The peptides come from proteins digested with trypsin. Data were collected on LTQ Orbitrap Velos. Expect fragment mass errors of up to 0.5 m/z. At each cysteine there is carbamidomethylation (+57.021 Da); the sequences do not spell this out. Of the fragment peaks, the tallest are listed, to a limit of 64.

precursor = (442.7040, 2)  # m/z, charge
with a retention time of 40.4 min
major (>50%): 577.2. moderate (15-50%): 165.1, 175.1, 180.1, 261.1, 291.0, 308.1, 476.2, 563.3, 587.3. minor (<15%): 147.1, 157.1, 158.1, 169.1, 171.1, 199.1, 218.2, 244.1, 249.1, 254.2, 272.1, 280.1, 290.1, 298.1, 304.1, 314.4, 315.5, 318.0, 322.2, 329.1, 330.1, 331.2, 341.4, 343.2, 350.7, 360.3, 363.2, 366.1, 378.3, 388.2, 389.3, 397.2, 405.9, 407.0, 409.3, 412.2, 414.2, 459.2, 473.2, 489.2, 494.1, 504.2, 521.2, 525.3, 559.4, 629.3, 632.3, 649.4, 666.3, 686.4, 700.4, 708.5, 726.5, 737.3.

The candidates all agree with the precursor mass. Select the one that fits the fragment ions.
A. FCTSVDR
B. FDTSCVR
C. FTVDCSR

A fits best. Number of matched b and y ions: 8 for A, 4 for B and 3 for C.

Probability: 99%
What each peak is: 157.1 -> y1-H2O | 175.1 -> y1 | 272.1 -> y2-H2O | 280.1 -> a2 | 308.1 -> b2 | 360.3 -> y6-H2O^2+ | 389.3 -> y3 | 409.3 -> b3 | 459.2 -> y4-NH3 | 476.2 -> y4 | 559.4 -> y5-H2O | 577.2 -> y5 | 737.3 -> y6